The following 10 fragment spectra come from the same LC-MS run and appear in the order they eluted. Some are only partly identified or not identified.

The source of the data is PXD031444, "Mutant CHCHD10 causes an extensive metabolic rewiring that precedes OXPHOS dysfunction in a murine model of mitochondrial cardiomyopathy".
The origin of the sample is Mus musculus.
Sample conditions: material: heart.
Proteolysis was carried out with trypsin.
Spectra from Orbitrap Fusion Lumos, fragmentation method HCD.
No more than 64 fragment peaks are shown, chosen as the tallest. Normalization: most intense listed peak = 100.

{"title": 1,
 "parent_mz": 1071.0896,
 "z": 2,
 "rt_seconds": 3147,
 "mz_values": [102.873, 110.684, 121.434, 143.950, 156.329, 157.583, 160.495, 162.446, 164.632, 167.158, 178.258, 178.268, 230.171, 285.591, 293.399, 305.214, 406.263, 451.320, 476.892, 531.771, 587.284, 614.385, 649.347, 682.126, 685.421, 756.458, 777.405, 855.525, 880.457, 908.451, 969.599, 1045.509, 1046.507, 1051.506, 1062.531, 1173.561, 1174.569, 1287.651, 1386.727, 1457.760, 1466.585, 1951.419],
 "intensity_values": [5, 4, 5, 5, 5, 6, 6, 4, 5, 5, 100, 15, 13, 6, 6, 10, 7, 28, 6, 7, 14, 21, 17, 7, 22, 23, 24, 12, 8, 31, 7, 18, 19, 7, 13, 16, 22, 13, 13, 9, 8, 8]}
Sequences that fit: {"(+304.21)-TNEQMHQLVAAYK(+304.21)": "99%"}
Elemental formula: C82[13C]14H155N21[15N]4O27S | Monoisotopic mass: 2140.1596 Da | Precursor mass error: +2.4 ppm | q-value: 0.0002 | Order taken from the database: N2-E3
Peak labels:
whole tag	305.214
b1	406.263
y1	451.320
b7^2	587.284
y2	614.385
b3	649.347
y3	685.421
y4	756.458
b4	777.405
y5	855.525
a5	880.457
b5	908.451
b6	1045.509
b6 M+1	1046.507
b7	1173.561
b7 M+1	1174.569

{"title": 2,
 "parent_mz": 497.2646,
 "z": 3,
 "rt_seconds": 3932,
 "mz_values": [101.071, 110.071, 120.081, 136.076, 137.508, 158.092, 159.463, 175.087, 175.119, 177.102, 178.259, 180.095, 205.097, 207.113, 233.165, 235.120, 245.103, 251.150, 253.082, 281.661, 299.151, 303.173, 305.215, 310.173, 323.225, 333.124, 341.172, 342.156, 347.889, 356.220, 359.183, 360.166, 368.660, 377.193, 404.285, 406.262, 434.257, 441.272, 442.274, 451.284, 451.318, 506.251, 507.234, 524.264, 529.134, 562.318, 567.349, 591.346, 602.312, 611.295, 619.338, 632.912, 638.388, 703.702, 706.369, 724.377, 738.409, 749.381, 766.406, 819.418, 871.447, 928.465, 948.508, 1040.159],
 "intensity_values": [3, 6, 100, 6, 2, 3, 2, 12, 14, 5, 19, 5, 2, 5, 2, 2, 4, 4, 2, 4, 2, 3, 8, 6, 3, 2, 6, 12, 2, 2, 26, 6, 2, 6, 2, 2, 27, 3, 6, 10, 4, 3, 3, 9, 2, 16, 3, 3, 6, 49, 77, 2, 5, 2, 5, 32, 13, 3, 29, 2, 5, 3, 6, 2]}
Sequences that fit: {"(+304.21)-EQGFLSYWR": "99%"}
Elemental formula: C64[13C]7H101N15[15N]2O18 | Monoisotopic mass: 1488.7686 Da | Precursor mass error: +2.3 ppm | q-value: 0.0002 | Order taken from the database: Y7-W8
Peak labels:
imm(Q)	101.071
imm(F)	120.081
imm(Y)	136.076
y1-NH3	158.092
y1	175.119
int(GF-CO)	177.102
int(GF)	205.097
whole tag	305.215
a1	406.262
b1	434.257
y3-H2O	506.251
y3-NH3	507.234
y3	524.264
b2	562.318
a3	591.346
b3-NH3	602.312
y4	611.295
b3	619.338
y5-H2O	706.369
y5	724.377
a4	738.409
b4-NH3	749.381
b4	766.406
y6	871.447
y7	928.465
b6-H2O	948.508

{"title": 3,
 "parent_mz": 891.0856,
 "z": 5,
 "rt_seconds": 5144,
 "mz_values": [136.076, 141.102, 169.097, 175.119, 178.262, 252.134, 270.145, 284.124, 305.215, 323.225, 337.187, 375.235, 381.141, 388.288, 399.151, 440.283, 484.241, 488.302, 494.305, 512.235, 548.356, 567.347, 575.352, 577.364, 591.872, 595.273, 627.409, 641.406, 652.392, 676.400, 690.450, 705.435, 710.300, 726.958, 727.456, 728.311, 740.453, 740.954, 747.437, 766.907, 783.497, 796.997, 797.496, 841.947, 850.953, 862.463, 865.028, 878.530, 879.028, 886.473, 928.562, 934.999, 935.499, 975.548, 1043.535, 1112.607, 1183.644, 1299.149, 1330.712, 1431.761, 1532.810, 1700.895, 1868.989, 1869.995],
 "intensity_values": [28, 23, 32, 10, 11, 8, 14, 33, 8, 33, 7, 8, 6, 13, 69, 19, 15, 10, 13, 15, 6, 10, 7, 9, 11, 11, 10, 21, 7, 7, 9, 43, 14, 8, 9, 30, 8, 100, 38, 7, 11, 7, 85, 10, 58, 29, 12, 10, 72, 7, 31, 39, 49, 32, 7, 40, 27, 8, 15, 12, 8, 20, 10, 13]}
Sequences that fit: {"(+304.21)-K(+304.21)GSITSVQAIYVPADDLTDPAPATTFAHLDATTVLSR": "99%"}
Elemental formula: C186[13C]14H322N46[15N]4O63 | Monoisotopic mass: 4450.3881 Da | Precursor mass error: +0.8 ppm | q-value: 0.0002 | Order taken from the database: K1-T5, P13-D19, P22-A23, T33-V34, L35-S36
Peak labels:
imm(Y)	136.076
int(PA-CO)	141.102
int(PA)	169.097
y1	175.119
int(PAT-H2O)	252.134
int(PAT)	270.145
int(PAD)	284.124
whole tag	305.215
int(PAPA)	337.187
y3	375.235
int(PADD)	399.151
int(PADDL)	512.235
b5^2	548.356
y5	575.352
b6^2	591.872
b7^2	641.406
y6	676.400
b8^2	705.435
b9^2	740.954
y7	747.437
y14^2	766.907
b10^2	797.496
y16-H2O^2	841.947
y16^2	850.953
y8	862.463
b11^2	879.028
y17^2	886.473
b12^2	928.562
y18^2	934.999
y18^2 M+1	935.499
y9	975.548
y10	1112.607
y11	1183.644
y12	1330.712
y13	1431.761
y14	1532.810
y16	1700.895
y18	1868.989
y18 M+1	1869.995

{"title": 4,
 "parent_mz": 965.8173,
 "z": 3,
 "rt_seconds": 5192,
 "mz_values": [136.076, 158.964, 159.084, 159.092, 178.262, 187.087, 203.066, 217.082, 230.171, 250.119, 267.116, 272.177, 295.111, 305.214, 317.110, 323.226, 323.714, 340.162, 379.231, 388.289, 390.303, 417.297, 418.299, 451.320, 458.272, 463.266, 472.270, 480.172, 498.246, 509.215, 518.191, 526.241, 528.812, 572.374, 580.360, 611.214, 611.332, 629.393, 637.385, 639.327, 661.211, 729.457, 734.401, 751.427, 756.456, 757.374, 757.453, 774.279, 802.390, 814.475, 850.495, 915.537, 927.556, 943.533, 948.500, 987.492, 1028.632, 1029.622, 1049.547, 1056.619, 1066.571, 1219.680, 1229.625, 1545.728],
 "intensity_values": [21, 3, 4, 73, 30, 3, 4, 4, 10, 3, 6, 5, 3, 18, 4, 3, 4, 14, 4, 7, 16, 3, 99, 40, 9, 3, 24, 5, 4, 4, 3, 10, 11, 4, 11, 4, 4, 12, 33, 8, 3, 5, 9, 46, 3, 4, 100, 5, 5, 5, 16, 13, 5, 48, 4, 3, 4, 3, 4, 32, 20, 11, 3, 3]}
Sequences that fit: {"(+304.21)-LPGGQWIYMSDNYTDVNGEK(+304.21)": "90%"}
Elemental formula: C117[13C]14H197N27[15N]4O40S | Monoisotopic mass: 2894.4406 Da | Precursor mass error: -3.6 ppm | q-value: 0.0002 | Order taken from the database: P2-G3, S10-N12, T14-D15
Peak labels:
imm(Y)	136.076
imm(W)	159.092
int(SD)	203.066
int(TD)	217.082
int(YM-CO)	267.116
int(YM)	295.111
whole tag	305.214
int(SDN)	317.110
int(PGGQ)	340.162
a1	390.303
b1	418.299
y1	451.320
int(SDNY)	480.172
int(PGGQW)	526.241
b3	572.374
y2	580.360
b4	629.393
y3	637.385
int(PGGQWI)	639.327
a5	729.457
y4-NH3	734.401
y4	751.427
b5	757.453
y5	850.495
a6	915.537
b6	943.533
y6-NH3	948.500
y7-NH3	1049.547
b7	1056.619
y7	1066.571
b8	1219.680
y8	1229.625
y11	1545.728

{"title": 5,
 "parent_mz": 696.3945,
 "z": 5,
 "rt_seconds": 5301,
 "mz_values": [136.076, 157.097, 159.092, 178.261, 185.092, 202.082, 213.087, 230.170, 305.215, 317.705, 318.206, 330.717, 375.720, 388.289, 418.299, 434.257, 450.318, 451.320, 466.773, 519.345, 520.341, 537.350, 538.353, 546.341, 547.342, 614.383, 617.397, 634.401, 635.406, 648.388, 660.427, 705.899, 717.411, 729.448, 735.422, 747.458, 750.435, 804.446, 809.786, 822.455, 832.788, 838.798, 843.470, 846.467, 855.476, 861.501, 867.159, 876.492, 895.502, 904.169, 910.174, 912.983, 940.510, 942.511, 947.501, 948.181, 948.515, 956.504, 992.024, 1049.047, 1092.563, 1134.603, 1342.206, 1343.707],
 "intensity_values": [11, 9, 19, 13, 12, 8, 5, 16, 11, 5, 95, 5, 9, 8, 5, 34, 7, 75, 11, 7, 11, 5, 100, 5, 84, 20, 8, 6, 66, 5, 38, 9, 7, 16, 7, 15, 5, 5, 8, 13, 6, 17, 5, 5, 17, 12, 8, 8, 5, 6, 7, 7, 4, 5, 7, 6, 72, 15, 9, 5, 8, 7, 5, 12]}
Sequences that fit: {"(+304.21)-ELISNASDALDK(+304.21)IRYESLTDPSK(+304.21)": "99%"}
Elemental formula: C134[13C]21H256N32[15N]6O50 | Monoisotopic mass: 3476.9184 Da | Precursor mass error: +5.1 ppm | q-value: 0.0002 | Order taken from the database: A6-D8, A9-R14, Y15-E16
Peak labels:
imm(Y)	136.076
int(PS-CO)	157.097
int(PS)	185.092
int(SN)	202.082
int(DP)	213.087
whole tag	305.215
y3^2	318.206
y4^2	375.720
b1	434.257
y1	451.320
a2	519.345
y2-H2O	520.341
y2	538.353
b2	547.342
y3-H2O	617.397
y3	635.406
b3	660.427
b4-H2O	729.448
b4	747.458
y4	750.435
b16^3	809.786
b17^3	838.798
b5	861.501
b18^3	876.492
b19^3	910.174
b20^3	948.515
b8	1134.603
y9	1343.707

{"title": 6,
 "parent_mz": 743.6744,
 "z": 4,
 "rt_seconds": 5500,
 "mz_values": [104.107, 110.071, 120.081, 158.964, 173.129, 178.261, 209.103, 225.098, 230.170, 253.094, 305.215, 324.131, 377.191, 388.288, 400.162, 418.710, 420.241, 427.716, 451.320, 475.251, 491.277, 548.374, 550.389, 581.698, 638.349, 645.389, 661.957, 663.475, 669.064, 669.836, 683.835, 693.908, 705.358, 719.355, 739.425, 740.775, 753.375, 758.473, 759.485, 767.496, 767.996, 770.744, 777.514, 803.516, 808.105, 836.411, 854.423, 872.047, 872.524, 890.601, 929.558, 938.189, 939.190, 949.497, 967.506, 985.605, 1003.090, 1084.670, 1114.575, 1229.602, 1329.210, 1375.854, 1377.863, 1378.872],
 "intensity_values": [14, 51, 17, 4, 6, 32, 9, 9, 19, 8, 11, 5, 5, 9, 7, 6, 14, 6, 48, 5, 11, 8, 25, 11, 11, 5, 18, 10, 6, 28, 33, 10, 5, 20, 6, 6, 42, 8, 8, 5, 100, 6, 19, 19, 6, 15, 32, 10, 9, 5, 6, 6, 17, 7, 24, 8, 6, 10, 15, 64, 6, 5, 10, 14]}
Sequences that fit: {"(+304.21)-DAFDTLFDHAPDK(+304.21)LNLVK(+304.21)": "99%"}
Elemental formula: C118[13C]21H218N26[15N]6O38 | Monoisotopic mass: 2970.6636 Da | Precursor mass error: +1.6 ppm | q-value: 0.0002 | Order taken from the database: P11-D12
Peak labels:
imm(H)	110.071
imm(F)	120.081
int(HA)	209.103
int(DH-CO)	225.098
int(DH)	253.094
whole tag	305.215
int(DHA)	324.131
int(FDH)	400.162
b1	420.241
y1	451.320
b2	491.277
y2	550.389
y10^3	581.698
b3	638.349
int(PDK(+304.21))	645.389
y6^2	661.957
y3	663.475
y12^3	669.064
b9^2	683.835
b10^2	719.355
prec-NH3^4	739.425
b4	753.375
int(PDK(+304.21)L)	758.473
y8-NH3^2	759.485
y8^2	767.996
y4	777.514
y9^2	803.516
b16^3	808.105
b5-H2O	836.411
b5	854.423
y10^2	872.047
y5	890.601
y11^2	929.558
b6-H2O	949.497
b6	967.506
int(PDK(+304.21)LNL)	985.605
y12^2	1003.090
b7	1114.575
b8	1229.602

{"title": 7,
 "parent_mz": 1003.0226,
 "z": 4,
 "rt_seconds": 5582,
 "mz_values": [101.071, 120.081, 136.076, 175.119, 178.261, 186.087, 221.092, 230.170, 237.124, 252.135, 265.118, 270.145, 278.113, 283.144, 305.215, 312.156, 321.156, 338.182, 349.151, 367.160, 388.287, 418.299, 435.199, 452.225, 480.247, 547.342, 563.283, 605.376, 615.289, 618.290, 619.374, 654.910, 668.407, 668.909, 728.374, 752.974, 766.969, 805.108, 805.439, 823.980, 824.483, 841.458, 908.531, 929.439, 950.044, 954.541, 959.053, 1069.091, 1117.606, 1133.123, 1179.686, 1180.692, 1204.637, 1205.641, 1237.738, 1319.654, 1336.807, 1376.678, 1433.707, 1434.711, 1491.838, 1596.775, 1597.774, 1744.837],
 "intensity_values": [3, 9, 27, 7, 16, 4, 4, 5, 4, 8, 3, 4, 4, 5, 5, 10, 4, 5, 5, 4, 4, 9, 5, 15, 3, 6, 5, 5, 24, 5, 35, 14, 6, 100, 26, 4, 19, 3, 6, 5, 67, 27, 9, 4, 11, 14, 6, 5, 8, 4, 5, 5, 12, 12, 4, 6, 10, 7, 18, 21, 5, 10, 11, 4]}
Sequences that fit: no peptide assigned

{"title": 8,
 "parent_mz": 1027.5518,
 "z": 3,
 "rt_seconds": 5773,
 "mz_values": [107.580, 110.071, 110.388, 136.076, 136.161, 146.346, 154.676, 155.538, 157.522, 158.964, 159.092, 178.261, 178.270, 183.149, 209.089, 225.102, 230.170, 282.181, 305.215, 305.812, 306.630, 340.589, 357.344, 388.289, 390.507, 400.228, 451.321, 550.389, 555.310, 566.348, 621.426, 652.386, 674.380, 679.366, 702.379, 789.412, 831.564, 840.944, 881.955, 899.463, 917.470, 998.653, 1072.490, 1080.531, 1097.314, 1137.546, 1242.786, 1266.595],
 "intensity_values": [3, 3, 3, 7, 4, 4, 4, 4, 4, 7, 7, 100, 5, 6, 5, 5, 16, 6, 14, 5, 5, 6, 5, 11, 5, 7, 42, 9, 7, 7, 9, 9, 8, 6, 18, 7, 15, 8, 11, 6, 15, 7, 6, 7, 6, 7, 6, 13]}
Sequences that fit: {"(+304.21)-SYFSQYGEVVDC(+57.02)VIMK(+304.21)DK(+304.21)": "99%"}
Elemental formula: C120[13C]21H221N25[15N]6O40S2 | Monoisotopic mass: 3079.6180 Da | Precursor mass error: +5.0 ppm | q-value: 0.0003 | Order taken from the database: S1-Y2, V9-V13, I14-M15
Peak labels:
imm(Y)	136.076
whole tag	305.215
y1	451.321
b2	555.310
y2	566.348
a3	674.380
b3	702.379
b4	789.412
b5-H2O	899.463
b5	917.470
y3	998.653
b6	1080.531
b7	1137.546
y5	1242.786
b8	1266.595

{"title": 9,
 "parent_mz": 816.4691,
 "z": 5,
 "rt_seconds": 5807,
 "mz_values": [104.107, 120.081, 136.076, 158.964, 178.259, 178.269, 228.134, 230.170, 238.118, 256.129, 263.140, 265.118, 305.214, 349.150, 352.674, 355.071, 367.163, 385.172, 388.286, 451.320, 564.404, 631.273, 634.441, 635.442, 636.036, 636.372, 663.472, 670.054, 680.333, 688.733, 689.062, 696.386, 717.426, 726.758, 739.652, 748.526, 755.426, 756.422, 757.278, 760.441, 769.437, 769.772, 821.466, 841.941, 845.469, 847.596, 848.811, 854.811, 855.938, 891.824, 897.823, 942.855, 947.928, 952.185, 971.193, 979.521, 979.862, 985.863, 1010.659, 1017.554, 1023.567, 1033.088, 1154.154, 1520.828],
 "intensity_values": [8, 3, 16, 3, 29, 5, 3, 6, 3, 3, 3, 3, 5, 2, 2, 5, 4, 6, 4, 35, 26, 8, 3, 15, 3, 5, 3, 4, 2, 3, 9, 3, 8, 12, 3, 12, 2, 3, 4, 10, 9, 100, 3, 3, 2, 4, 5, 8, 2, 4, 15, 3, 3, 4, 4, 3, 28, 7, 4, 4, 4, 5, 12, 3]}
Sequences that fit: {"(+304.21)-EVVPRPRPGVTEATITGLEPGTEYTIYVIALK(+304.21)": "90%"}
Elemental formula: C174[13C]14H307N41[15N]4O54 | Monoisotopic mass: 4077.3011 Da | Precursor mass error: +2.0 ppm | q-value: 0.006 | Order taken from the database: E1-I15, P20-T22
Peak labels:
imm(Y)	136.076
int(PGT-H2O)	238.118
int(PGT)	256.129
int(YV)	263.140
int(YT)	265.118
whole tag	305.214
int(EPGT)	385.172
y1	451.320
y2	564.404
y3	635.442
b15^3	636.372
b16^3	670.054
b17^3	689.062
b18^3	726.758
y4	748.526
b19^3	769.772
y5	847.596
b22^3	854.811
b23^3	897.823
b24^3	952.185
b25^3	985.863
y6	1010.659
b26^3	1023.567
b17^2	1033.088
b19^2	1154.154

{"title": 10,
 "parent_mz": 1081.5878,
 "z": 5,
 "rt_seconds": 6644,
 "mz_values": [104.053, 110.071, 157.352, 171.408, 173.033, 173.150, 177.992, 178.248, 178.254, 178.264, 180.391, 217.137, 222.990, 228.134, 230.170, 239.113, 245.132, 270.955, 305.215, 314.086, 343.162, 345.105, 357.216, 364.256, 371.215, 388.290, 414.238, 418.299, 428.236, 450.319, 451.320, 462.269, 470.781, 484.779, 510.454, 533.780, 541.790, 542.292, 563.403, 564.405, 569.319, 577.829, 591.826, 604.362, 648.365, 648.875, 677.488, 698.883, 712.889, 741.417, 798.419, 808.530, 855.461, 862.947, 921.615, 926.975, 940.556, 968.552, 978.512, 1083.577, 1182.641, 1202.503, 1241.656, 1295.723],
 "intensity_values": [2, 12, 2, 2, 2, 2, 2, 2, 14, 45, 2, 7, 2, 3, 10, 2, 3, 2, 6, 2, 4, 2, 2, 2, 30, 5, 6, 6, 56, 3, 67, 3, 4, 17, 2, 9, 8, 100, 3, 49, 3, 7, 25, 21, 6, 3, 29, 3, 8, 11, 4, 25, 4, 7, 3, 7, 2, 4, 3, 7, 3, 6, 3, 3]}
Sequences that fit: {"(+304.21)-LGEHNIDVLEGNEQFINAAK(+304.21)IITHPNFNGNTLDNDIM(+15.99)LIK(+304.21)": "45%", "(+304.21)-LGEHNIDVLEGNEQFINAAK(+304.21)IITH(+15.99)PNFNGNTLDNDIMLIK(+304.21)": "30%", "(+304.21)-LGEHNIDVLEGNEQFINAAK(+304.21)IITHP(+15.99)NFNGNTLDNDIMLIK(+304.21)": "10%"}
Peak labels under the best match:
imm(M)	104.053
imm(H)	110.071
int(NI)	228.134
int(TH)	239.113
whole tag	305.215
int(NID)	343.162
int(DND)	345.105
b4^2	371.215
b1	418.299
b5^2	428.236
y1	451.320
b6^2	484.779
b7-NH3^2	533.780
b7^2	542.292
y2	564.405
b8^2	591.826
b3	604.362
b9^2	648.365
y3	677.488
b10^2	712.889
b4	741.417
b12^2	798.419
b5	855.461
b13^2	862.947
b14^2	926.975
a6	940.556
b6	968.552
b7	1083.577
b8	1182.641
b9	1295.723